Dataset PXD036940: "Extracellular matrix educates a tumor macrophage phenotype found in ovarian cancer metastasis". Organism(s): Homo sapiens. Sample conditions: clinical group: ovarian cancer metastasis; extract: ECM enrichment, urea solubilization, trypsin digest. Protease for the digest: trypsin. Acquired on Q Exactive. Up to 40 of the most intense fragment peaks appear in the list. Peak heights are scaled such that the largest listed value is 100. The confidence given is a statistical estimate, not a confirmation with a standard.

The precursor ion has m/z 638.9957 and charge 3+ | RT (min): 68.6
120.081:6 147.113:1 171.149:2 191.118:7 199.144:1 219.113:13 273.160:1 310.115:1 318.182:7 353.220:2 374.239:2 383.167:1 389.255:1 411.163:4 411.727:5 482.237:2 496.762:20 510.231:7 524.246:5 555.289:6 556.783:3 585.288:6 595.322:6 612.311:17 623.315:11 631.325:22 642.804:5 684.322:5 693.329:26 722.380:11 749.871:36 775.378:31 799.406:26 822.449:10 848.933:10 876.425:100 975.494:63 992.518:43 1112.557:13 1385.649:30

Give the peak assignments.
F immonium = 120.081, y1 = 147.113, internal-VV-CO = 171.149, a2 = 191.118, internal-VV = 199.144, b2 = 219.113, internal-DGH = 310.115, b3 = 318.182, y4 = 374.239, internal-TDGH = 411.163, y11²⁺ = 556.783, y12²⁺ = 585.288, y6 = 631.325, y13²⁺ = 642.804, y14-H2O²⁺ = 684.322, y14²⁺ = 693.329, y15²⁺ = 749.871, y8 = 775.378, y16²⁺ = 799.406, y17²⁺ = 848.933, y9 = 876.425, y10 = 975.494, y11 = 1112.557, y14 = 1385.649

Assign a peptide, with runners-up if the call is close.
FAVVITDGHVTGSPC[+57.0215]GGIK [99%]

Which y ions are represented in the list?
y1, y4, y6, y8, y9, y10, y11, y12, y13, y14, y15, y16 and y17.

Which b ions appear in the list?
b2 and b3.